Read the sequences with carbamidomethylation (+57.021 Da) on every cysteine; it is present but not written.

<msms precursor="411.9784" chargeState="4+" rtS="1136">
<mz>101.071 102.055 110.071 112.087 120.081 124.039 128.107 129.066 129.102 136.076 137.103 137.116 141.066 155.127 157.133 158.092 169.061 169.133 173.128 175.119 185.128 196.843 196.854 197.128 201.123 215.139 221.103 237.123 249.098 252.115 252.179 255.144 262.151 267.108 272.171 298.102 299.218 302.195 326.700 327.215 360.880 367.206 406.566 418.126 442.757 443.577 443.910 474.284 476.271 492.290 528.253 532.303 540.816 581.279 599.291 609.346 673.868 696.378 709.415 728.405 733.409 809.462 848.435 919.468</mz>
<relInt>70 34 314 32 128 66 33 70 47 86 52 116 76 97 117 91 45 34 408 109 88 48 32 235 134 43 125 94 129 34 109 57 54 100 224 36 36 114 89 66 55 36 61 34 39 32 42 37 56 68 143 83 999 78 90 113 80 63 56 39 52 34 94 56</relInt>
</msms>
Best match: NAIEHPVRTNQIPR
Posterior probability: 99%
Molecular formula: C70H117N25O21 | Theoretical neutral mass: 1643.8856 Da | Precursor mass error: -0.7 ppm | Share of listed intensity explained: 41% | Cleavages seen: 8 of 13 | Protein match: Transmembrane 9 superfamily member 2 (TM9SF2, Q99805) | Position in protein: 496-509 | Taxon: Homo sapiens | Precursor neutral mass: 1643.884 Da
Ions assigned: 175.119 y1; 272.171 y2; 728.405 y6; 442.757 y7^2; 492.290 y8^2; 540.816 y9^2; 360.880 y9^3; 609.346 y10^2; 406.566 y10^3; 673.868 y11^2; 255.144 y2-NH3; 532.303 y9-NH3^2; 169.061 b2-NH3; 158.092 a2; 696.378 PVRTNQ internal; 101.071 Imm-Q; 102.055 Imm-E; 110.071 Imm-H; 112.087 Imm-R-NH3

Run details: In terms of species, the sample is from Homo sapiens. Sample details: strain: HEK293; material: cells; extract: total proteome; method: SILAC labelling; fraction: 07. Protease for the digest: trypsin. Fragmentation was carried out by HCD.